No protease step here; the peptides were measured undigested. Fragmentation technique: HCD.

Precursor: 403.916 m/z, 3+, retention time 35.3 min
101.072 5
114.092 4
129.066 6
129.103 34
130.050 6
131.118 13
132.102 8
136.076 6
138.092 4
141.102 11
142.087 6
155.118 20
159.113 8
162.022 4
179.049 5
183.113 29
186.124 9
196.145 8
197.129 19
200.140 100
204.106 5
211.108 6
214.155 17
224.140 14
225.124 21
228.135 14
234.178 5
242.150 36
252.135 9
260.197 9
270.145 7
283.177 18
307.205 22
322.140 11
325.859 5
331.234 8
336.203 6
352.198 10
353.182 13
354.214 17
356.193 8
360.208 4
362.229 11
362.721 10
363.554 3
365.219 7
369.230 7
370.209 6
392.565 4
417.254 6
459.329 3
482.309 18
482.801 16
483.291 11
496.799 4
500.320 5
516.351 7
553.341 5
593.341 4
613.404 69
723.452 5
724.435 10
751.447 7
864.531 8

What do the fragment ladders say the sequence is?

The precursor at m/z 403.916 with charge 3+ has a neutral mass of 1208.726 Da.

y ions: C-terminus first, starting mass water plus a proton (19.018):
y1 132.102: +113.084 = L/I
y2 260.197: +128.095 = K
y3 331.234: +71.037 = A
y4 459.329: +128.095 = K
y5 516.351: +57.022 = G
y6 613.404: +97.053 = P
What is left from the last y ion to MH+: 596.33 = residues left unassigned

Series: b; read from: N-terminus; start: a proton (1.007):
b2 228.135: +227.128 = a gap that may be A + R, or L/I + N, or Q + V (this step gives no order)
b3 356.193: +128.058 = Q

The complement of y 613.404 lies 241.14 from b 356.193: a gap that may be L/I + Q (this step gives no order)

Partial sequence: [227.128]Q[241.14]PGKAKL. L stands for leucine or isoleucine, which have the same mass.

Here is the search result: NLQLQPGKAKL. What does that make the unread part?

227.128: NL, 227.127 by calculation
241.14: LQ, 241.143 by calculation
The peptide's calculated mass is 1208.724 Da.

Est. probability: 0.99
What each peak is: imm(Q) at 101.072; y1-H2O at 114.092; y1 at 132.102; a2 at 200.140; b2-NH3 at 211.108; b2 at 228.135; y2 at 260.197; internal PGK at 283.177; y6++ at 307.205; y3 at 331.234; internal PGKA at 354.214; b3 at 356.193; y7-NH3++ at 362.721; internal QLQ at 370.209; y4 at 459.329; internal PGKAK at 482.309; y9-NH3++ at 483.291; y5 at 516.351; y6 at 613.404; y7-NH3 at 724.435